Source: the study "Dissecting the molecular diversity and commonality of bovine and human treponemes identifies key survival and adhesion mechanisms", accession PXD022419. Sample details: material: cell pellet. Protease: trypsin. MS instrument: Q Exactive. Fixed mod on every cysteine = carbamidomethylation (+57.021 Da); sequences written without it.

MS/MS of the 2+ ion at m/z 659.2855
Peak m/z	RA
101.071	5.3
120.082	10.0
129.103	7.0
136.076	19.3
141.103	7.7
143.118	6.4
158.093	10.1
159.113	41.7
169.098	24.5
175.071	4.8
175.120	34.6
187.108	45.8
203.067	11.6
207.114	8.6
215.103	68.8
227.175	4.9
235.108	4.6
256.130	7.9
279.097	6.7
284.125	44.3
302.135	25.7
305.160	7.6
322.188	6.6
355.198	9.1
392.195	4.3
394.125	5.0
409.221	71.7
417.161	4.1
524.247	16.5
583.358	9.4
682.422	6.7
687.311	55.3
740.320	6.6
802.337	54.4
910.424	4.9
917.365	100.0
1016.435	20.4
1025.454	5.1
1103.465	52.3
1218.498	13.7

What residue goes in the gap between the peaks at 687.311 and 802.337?
Delta = 115.026; match: aspartate (D) (residue mass 115.027).

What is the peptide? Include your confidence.
VDSVDDYDSFR
Confidence: 99%

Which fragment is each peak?
120.08 = immonium F, 136.08 = immonium Y, 158.09 = y1-17, 175.07 = DS-28 internal, 175.12 = y1, 187.11 = a2, 203.07 = DS internal, 207.11 = SF-28 internal, 215.10 = b2, 235.11 = SF internal, 279.10 = DY internal, 284.13 = b3-18, 302.14 = b3, 305.16 = y2-17, 322.19 = y2, 392.20 = y3-17, 394.13 = DDY internal, 409.22 = y3, 417.16 = DSVD internal, 524.25 = y4, 687.31 = y5, 802.34 = y6, 917.37 = y7, 1016.44 = y8, 1103.47 = y9, 1218.50 = y10

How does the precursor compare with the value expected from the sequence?
Error in ppm: +3.3 (calculated m/z 659.2833).

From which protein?
Formimidoylglutamase (hutG, A0AAE6M9M9, Treponema phagedenis), residues 17 to 27.